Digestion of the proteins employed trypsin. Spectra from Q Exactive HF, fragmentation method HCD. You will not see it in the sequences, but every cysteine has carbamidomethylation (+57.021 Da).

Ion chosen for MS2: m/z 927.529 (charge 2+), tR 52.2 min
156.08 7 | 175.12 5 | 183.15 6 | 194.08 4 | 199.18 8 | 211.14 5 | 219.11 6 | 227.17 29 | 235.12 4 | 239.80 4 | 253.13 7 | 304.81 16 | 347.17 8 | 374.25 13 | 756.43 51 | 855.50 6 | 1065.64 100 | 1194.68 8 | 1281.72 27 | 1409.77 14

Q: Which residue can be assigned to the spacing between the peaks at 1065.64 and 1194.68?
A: The gap comes to 129.04. The residue that fits is glutamate (E), residue mass 129.04.

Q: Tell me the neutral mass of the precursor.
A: Using (m/z − 1.00728) × 2, the mass is 1853.043 Da.

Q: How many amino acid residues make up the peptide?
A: Its length is 18 residues.

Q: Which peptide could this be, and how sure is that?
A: ILFAQSEPLVPSAAALAR (confident, 99%)

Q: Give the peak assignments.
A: y1 at 175.12; internal PL-28 at 183.15; a2 at 199.18; internal PL at 211.14; internal FA at 219.11; b2 at 227.17; internal FAQ at 347.17; b3 at 374.25; y8 at 756.43; y9 at 855.50; y11 at 1065.64; y12 at 1194.68; y13 at 1281.72; y14 at 1409.77

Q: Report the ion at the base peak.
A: You are looking at y11 at m/z 1065.64, which corresponds to the last 11 residues (PLVPSAAALAR), charge 1+.

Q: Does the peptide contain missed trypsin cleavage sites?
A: None present.